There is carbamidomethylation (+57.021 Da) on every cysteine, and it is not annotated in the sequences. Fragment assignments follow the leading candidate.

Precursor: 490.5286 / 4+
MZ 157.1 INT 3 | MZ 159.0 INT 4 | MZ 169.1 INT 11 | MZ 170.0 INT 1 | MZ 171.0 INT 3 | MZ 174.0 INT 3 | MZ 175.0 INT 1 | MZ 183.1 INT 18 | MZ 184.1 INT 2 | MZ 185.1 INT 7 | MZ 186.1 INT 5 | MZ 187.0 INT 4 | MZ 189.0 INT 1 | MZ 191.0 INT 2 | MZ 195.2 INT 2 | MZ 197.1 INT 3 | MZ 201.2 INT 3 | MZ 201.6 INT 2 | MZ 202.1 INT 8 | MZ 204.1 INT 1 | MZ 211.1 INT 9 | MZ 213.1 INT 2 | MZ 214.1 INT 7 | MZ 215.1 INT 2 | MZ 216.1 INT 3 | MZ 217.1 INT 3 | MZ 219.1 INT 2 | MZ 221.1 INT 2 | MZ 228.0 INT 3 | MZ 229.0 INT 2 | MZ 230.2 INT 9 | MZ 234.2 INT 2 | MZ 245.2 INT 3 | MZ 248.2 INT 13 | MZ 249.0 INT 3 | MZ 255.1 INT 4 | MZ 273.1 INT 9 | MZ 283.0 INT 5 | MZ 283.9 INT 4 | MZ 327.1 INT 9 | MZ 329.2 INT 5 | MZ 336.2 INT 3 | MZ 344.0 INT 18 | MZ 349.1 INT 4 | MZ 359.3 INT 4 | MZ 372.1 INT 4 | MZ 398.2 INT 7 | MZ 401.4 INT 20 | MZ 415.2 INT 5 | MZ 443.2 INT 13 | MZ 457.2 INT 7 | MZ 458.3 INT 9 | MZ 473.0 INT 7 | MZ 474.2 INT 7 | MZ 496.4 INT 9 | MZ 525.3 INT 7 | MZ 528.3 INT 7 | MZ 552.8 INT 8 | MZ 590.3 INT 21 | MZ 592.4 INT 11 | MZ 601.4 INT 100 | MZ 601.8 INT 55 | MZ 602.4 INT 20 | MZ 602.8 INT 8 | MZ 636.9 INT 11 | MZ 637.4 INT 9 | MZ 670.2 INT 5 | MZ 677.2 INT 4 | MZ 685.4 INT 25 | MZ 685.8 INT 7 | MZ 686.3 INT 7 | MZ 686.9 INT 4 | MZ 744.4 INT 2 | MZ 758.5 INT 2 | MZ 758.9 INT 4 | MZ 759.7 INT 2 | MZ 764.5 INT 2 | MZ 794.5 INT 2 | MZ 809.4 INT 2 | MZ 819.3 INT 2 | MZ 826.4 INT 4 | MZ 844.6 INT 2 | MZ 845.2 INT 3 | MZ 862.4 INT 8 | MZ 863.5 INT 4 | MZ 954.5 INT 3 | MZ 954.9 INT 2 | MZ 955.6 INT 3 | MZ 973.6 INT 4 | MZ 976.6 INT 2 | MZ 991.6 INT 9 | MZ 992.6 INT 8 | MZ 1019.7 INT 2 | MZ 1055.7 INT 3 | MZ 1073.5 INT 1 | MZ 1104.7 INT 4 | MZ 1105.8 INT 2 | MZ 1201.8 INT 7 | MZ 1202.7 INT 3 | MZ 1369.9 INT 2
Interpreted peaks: no assignments
Candidate: not identified
Observed mass: 1958.085 Da

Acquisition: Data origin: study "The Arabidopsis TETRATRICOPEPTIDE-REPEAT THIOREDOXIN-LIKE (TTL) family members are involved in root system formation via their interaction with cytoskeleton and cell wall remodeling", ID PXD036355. Taxon: Arabidopsis thaliana. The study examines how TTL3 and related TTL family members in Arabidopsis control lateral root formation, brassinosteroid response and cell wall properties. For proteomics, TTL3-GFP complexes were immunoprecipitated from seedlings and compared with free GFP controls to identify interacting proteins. Protein cleavage by trypsin. Acquisition was done on Orbitrap Fusion. MS2 resolution: low (0.5 m/z tolerance).